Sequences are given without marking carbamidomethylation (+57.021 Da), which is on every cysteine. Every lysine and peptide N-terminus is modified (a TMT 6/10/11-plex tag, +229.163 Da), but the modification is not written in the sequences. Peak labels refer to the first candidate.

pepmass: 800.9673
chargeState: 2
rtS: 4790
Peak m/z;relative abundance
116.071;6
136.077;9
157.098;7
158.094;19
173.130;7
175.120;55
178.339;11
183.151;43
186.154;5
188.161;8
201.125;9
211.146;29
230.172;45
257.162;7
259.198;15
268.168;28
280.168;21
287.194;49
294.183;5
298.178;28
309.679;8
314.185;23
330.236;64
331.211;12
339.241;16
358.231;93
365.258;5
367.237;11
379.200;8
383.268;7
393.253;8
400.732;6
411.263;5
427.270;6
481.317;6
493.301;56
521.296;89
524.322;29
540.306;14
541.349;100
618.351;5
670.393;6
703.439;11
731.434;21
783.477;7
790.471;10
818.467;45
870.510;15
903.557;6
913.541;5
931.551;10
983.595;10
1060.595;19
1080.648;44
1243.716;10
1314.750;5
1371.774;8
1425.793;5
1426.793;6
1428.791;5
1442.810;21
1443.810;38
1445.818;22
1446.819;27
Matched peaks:
- 175.120: y1 +R
- 331.211: y3 +GV
- 541.349: y5 +PI
- 670.393: y6 +E
- 783.477: y7 +I
- 870.510: y8 +S
- 983.595: y9 +L
- 1080.648: y10 +P
- 1243.716: y11 +Y
- 1314.750: y12 +A
- 287.194: b1 +G
- 358.231: b2 +A
- 521.296: b3 +Y
- 618.351: b4 +P
- 731.434: b5 +L
- 818.467: b6 +S
- 931.551: b7 +I
- 1060.595: b8 +E
- 158.094: y1-NH3
- 257.162: y2-NH3
- 314.185: y3-NH3
- 427.270: y4-NH3
- 524.322: y5-NH3
- 913.541: b7-H2O
- 259.198: a1
- 330.236: a2
- 493.301: a3
- 703.439: a5
- 790.471: a6
- 903.557: a7
- 157.098: int GV
- 173.130: int LS-CO
- 183.151: int PL-CO
- 201.125: int LS
- 211.146: int PL
- 268.168: int PIG
- 280.168: int PLS-H2O
- 298.178: int PLS
- 367.237: int PIGV
- 411.263: int PLSI
- 540.306: int PLSIE
- 136.077: imm Y
- 230.172: tag ion
Match: GAYPLSIEPIGVR, 0.99
Mods: only the fixed ones
Formula: C71[13C]4H122N17[15N]O20
Precursor mass error: +0.8 ppm
Explained intensity: 83%
Bonds covered: 10 of 12
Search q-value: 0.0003
Organism: Homo sapiens
Precursor neutral mass: 1599.920 Da
Order taken from the database: P9-I10, G11-V12

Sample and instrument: Species in the dataset: Homo sapiens and Rattus norvegicus. Peptides were produced with trypsin as the protease. Run on Orbitrap Fusion Lumos, fragmented with HCD.